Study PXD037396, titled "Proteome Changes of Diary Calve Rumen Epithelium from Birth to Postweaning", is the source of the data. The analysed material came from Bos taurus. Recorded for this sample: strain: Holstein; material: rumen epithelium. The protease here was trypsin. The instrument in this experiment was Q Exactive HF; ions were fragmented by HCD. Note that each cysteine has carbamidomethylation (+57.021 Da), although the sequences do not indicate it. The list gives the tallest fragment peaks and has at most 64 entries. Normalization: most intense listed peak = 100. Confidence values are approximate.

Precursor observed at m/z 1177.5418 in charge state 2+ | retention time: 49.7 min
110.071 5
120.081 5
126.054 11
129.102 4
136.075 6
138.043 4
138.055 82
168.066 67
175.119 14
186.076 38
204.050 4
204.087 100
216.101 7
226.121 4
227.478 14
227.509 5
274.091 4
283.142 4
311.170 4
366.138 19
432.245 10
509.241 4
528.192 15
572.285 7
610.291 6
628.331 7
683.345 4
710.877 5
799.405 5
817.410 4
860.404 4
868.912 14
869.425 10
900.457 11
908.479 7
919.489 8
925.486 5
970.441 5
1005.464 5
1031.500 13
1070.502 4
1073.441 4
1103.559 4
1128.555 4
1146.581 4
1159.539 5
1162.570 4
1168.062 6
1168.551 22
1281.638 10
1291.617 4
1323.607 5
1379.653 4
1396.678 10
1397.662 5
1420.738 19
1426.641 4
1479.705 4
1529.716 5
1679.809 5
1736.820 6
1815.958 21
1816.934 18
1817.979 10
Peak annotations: {"imm H": 110.071, "imm F": 120.081, "imm Y": 136.075, "y1": 175.119, "b2": 216.101, "y4": 572.285, "y6": 799.405, "y14-NH3++": 860.404, "y14++": 868.912, "y7": 900.457, "y17++": 1005.464, "y8": 1031.500, "y9": 1168.551, "y10": 1281.638, "y11-NH3": 1379.653, "y11": 1396.678, "y13": 1679.809, "y14": 1736.820}
Putative IDs:
* SQEASDGPWDLHMTQVSYFR [probable]
Modified residues: none; Theoretical neutral mass: 2353.0433 Da; Error: +10.9 ppm; Bond coverage: 12 of 19; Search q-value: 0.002; Source protein: Endothelial protein C receptor (PROCR, Q28105); Neutral mass: 2353.069 Da; Cleavage: one end was not made by the enzyme; Stretches of unproven order: S1-Q2, A4-D6, P8-W9, Q15-V16, S17-F19